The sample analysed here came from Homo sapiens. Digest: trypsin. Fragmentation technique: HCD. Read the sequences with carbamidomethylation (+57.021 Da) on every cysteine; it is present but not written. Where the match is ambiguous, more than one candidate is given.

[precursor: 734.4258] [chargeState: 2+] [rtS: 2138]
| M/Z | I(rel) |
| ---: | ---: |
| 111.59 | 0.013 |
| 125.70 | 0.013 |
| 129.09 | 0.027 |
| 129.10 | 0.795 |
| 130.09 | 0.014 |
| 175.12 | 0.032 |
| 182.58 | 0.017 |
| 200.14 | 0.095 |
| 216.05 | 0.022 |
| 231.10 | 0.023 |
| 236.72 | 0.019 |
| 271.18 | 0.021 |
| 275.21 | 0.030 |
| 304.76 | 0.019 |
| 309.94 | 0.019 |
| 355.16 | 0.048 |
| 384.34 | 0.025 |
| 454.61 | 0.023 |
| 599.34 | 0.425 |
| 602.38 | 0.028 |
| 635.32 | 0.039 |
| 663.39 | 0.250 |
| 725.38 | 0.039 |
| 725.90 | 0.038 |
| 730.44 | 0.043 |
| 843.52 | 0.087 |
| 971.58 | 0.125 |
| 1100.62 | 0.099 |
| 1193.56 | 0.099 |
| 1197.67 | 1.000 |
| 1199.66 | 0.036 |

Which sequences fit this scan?
AAKPEQIQKWIR - 99%

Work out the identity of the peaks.
175.12 y1 | 602.38 y4 | 730.44 y5 | 843.52 y6 | 971.58 y7 | 1100.62 y8 | 1197.67 y9 | 599.34 y9 2+ | 663.39 y10 2+ | 271.18 b3 | 725.90 p-NH3 2+ | 200.14 AK internal | 355.16 PEQ internal